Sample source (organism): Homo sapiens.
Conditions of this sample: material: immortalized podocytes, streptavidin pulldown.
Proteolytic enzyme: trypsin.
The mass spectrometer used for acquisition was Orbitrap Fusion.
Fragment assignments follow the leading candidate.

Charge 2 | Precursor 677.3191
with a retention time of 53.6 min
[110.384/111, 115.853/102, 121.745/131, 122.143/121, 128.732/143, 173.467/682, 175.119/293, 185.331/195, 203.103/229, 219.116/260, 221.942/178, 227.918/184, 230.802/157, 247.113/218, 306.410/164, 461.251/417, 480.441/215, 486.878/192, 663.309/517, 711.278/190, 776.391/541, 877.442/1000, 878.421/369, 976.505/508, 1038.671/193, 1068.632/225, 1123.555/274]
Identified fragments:
877.44,y8+
776.39,y7+
663.31,y6+
976.51,y9+
461.25,y4+
175.12,y1+
1123.56,y10+
219.12,int(M[Oxidation]V-CO)
203.10,a2+
247.11,int(M[Oxidation]V)
Matches:
* TEM[Oxidation]VTISDASQR, 0.99
Molecular formula: C53H92N16O23S; Bonds covered: 7 of 11; Protein match: Band 4.1-like protein 2 (EPB41L2, O43491); Position in protein: 875-886; Species: Homo sapiens; Order not shown by the fragments: T1-E2, S7-D8, A9-Q11